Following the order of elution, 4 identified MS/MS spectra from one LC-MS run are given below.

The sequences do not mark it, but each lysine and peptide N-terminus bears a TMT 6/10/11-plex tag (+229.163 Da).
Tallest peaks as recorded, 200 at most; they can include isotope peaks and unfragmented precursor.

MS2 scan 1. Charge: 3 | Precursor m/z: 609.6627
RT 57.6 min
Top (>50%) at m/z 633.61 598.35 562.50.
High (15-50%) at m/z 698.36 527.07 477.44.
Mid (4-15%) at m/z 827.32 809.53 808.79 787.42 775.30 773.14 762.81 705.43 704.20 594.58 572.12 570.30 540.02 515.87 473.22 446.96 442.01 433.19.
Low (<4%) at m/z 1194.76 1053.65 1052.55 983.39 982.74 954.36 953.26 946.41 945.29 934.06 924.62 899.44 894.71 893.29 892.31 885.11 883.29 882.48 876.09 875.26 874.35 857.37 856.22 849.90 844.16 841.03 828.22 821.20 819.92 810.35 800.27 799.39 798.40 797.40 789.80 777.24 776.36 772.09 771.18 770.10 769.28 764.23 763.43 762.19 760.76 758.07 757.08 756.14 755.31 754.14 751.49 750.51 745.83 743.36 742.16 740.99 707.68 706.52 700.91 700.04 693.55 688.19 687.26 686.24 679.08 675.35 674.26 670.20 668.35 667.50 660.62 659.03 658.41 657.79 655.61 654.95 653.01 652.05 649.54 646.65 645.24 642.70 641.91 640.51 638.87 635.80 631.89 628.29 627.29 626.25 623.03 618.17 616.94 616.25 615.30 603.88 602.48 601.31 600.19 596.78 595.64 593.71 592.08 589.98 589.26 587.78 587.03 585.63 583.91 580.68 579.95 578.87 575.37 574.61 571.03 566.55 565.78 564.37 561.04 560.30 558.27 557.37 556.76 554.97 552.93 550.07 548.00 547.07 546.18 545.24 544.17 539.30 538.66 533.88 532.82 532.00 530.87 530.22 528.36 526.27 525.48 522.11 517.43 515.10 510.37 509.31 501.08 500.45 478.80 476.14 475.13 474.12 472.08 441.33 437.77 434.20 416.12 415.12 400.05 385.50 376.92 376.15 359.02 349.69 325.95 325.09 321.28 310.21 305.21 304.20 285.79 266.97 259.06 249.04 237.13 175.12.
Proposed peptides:
* PSAAAAAIAVAAAEEER (high, 99%)
Modified residues: only the fixed ones
Chemical formula: C75[13C]4H132N21[15N]O27
Species: Homo sapiens
Observed mass: 1825.966 Da
Assigned peaks: 598.35 b12^2, 562.50 b11^2, 633.61 b13^2, 527.07 b10^2, 477.44 b9^2, 698.36 b6, 704.20 y6, 433.19 y3, 442.01 b8^2, 775.30 y7, 473.22 y9^2, 304.20 y2, 874.35 y8, 776.36 y7 iso1, 544.17 y4-H2O, 769.28 b7, 875.26 y8 iso1, 434.20 y3 iso1, 770.10 b7 iso1

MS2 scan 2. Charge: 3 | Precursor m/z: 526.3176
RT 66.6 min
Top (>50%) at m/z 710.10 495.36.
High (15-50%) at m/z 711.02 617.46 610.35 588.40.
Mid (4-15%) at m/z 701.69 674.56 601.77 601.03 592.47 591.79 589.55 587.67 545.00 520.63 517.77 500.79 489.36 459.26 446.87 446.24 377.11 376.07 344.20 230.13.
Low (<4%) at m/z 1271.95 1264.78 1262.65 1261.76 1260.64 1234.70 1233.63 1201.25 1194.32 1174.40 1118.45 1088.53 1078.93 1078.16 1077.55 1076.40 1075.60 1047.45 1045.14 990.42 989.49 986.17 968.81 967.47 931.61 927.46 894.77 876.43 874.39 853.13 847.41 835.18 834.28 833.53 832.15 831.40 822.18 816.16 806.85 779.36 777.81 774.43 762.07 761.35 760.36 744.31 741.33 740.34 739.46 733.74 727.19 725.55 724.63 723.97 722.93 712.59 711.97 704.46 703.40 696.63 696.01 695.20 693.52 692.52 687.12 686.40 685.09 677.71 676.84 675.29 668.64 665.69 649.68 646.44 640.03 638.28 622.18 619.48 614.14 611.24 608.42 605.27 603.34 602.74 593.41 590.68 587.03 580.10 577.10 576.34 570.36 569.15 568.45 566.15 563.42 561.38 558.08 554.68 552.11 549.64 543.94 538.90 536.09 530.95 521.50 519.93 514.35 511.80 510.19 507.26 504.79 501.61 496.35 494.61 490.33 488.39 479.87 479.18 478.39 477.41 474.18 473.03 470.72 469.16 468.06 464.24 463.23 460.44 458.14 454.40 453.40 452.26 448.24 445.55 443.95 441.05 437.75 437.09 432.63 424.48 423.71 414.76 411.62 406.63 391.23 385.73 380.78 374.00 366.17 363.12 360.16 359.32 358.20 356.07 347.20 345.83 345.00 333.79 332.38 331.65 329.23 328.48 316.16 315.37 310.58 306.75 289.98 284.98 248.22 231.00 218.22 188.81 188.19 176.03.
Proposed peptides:
* NPQAVLDVLK with a sodium ion in place of a proton (+21.982 Da); the site is not settled (fairly high, 90%)
Observed mass: 1575.931 Da
Assigned peaks: 495.36 b7^2, 588.40 y3, 617.46 y9^2, 376.07 y1, 520.63 precursor-H2O^3, 601.77 b9^2, 489.36 y2, 344.20 b1, 545.00 b8^2, 592.47 b9-H2O^2, 589.55 y3 iso1, 377.11 y1 iso1, 504.79 y7^2, 570.36 y3-H2O, 316.16 a1, 490.33 y2 iso1

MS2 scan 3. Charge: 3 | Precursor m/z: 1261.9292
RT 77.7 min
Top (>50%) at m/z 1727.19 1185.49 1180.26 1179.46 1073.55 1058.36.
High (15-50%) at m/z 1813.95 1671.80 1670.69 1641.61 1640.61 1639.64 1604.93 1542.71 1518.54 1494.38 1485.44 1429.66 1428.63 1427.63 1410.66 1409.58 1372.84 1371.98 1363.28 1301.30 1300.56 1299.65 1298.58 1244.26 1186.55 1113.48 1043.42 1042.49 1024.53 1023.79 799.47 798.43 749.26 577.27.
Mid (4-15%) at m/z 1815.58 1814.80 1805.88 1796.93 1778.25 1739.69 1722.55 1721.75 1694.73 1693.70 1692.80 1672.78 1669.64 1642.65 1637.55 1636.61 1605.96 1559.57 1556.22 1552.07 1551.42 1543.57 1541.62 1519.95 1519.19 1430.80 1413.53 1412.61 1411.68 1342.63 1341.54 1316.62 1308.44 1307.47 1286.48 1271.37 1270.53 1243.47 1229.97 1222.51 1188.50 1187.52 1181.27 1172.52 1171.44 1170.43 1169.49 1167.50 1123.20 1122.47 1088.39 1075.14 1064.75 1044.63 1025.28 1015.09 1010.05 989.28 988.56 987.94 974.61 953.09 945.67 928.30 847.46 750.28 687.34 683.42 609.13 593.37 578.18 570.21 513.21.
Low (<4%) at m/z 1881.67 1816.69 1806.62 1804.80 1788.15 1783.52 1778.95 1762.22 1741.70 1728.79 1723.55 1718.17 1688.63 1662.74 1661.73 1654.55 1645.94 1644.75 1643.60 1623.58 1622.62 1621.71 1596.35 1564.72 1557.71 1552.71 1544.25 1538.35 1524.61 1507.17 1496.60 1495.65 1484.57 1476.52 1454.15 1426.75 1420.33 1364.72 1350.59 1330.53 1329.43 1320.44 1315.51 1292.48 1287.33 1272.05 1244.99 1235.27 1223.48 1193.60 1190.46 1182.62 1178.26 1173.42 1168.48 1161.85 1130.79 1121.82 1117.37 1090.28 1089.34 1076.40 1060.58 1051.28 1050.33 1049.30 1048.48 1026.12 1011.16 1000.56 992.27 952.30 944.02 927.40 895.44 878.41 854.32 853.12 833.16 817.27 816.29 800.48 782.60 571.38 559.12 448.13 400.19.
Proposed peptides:
* LGLGIDEDEVAAEEPNAAVPDEIPPLEGDEDASR and a sodium ion in place of a proton (+21.982 Da), position not fixed by the fragments (fairly high, 90%)
Species: Homo sapiens
Observed mass: 3782.766 Da
Assigned peaks: 1179.46 b21^2, 1185.49 y11, 1023.79 b18^2, 798.43 b6, 1639.64 y15, 1300.56 b23^2, 1640.61 y15 iso1, 1427.63 y13, 1371.98 y26^2, 1428.63 y13 iso1, 1042.49 b8, 1542.71 y14, 1410.66 y13-NH3, 799.47 b6 iso1, 577.27 y5, 1518.54 b27^2, 749.26 y7, 1298.58 y12, 1024.53 b8-H2O, 1409.58 y13-H2O, 1171.44 b9, 1541.62 b13, 1721.75 y16-NH3 or y33^2, 987.94 b17^2, 1307.47 y25^2, 593.37 y11^2, 1122.47 y21^2, 1172.52 b9 iso1, 1636.61 y31^2, 1243.47 b22^2, 513.21 b3, 1411.68 y13-NH3 iso1, 1270.53 b10, 750.28 y7 iso1, 578.18 y5 iso1, 1543.57 y14 iso1, 683.42 b5, 1167.50 y11-H2O, 1271.37 b10 iso1, 1088.39 y10, 400.19 b2, 448.13 y4, 927.40 b7, 1621.71 y15-H2O, 1089.34 y10 iso1

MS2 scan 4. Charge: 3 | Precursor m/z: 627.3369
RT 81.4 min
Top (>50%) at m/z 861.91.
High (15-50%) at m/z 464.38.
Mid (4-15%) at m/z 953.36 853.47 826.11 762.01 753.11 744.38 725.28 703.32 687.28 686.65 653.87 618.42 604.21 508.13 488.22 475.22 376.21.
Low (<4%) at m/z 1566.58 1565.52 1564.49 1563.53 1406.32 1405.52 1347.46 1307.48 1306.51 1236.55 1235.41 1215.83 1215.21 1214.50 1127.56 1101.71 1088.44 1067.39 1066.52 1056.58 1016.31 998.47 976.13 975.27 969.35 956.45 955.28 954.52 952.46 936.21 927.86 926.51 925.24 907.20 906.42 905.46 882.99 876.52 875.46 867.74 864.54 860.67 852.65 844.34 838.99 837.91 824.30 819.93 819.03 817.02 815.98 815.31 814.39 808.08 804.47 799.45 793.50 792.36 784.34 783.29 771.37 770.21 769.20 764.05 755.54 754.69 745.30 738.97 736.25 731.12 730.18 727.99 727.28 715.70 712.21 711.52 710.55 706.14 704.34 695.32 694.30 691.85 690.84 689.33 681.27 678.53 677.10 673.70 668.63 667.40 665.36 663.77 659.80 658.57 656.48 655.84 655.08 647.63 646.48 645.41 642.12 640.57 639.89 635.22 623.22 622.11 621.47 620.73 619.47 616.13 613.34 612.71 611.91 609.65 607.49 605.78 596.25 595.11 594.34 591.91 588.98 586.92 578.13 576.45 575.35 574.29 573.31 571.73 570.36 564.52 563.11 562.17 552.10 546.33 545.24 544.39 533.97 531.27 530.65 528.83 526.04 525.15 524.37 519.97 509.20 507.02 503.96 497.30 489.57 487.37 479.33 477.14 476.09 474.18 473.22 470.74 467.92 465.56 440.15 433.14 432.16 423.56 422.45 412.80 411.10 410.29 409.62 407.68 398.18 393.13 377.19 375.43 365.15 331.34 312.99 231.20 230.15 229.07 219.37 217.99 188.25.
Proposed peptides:
* YDNMAELFAVVK with a sodium ion in place of a proton (+21.982 Da) (unlocalised) (fairly high, 90%)
Species: Homo sapiens
Observed mass: 1878.989 Da
Assigned peaks: 686.65 y10^2, 753.11 b11^2 or b4, 508.13 b2, 376.21 y1, 703.32 b10^2, 653.87 b9^2, 725.28 a4, 475.22 y2, 618.42 b8^2, 604.21 b3-H2O, 488.22 b6^2, 574.29 y3, 622.11 b3, 509.20 b2 iso1, 377.19 y1 iso1, 476.09 y2 iso1, 575.35 y3 iso1, 623.22 b3 iso1

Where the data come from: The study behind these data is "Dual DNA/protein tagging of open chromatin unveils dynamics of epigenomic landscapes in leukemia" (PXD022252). Material from Homo sapiens was analysed. Experimental condition: material: nuclear lysate; extract: streptavidin enrichment of biotin-tagged chromatin proteins. Protease used: trypsin. How were the spectra acquired? On LTQ Orbitrap, using CID. Expect fragment mass errors of up to 0.5 m/z.